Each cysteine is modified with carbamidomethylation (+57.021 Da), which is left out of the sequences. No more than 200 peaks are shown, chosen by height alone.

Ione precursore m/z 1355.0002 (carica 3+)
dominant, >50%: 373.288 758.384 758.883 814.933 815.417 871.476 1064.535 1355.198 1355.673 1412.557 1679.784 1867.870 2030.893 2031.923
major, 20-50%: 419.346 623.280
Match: AK(me3)NPWPNVDAHSGVLLQYYGMTEMNYYTVLFGVSR [30%]
Observed mass: 4061.979 Da
Annotated peaks: b(15)++ = 814.933 | b(14)++ M+1 = 758.883 | y(14) = 1679.784 | b(14)++ = 758.384 | b(16)++ = 871.476 | y(17) = 2030.893 | y(16) = 1867.870 | b(9) = 1064.535

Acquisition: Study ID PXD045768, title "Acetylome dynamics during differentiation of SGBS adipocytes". The specimen is from Homo sapiens. Sample conditions: strain: SGBS; material: differentiating adipocytes (cells); treatment: adipogenic differentiation; extract: acetyl-lysine immunoaffinity enriched peptides. The digestion used trypsin. Instrument for these spectra: Q Exactive HF.